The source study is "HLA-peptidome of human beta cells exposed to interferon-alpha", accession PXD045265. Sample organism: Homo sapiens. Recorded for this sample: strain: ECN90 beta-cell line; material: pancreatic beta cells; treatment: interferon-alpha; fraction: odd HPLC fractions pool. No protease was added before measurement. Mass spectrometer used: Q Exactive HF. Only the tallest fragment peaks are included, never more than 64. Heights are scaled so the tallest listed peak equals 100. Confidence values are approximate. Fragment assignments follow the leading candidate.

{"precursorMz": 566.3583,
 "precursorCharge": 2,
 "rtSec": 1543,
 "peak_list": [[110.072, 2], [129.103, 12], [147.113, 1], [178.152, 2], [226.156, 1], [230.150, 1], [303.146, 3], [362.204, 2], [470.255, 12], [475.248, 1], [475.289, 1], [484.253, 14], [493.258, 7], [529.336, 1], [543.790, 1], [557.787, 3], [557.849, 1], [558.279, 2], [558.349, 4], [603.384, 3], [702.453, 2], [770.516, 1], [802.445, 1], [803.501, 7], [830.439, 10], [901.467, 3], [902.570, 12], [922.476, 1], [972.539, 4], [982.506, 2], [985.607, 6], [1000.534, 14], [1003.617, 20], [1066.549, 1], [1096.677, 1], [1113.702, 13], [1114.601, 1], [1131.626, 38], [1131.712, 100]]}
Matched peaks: {"y1-H2O": 129.103, "y1": 147.113, "b2": 230.150, "y3": 362.204, "y4": 475.289, "b5": 529.336, "prec-NH3(2+)": 557.849, "y5": 603.384, "y6": 702.453, "b7": 770.516, "y7": 803.501, "y8": 902.570, "b9": 985.607, "y9": 1003.617, "prec": 1131.712}
Proposed sequence: KTVTVKISQK (confidence 0.99)
Mods: none; Formula: C50H94N14O15; Mass error: -0.2 ppm; Backbone bonds with an ion: 8 of 9; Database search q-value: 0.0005; Protein match: Aldehyde dehydrogenase 1A1 (ALDH1A1, P00352); Residues: 490-499; Taxon: Homo sapiens; Precursor neutral mass: 1130.702 Da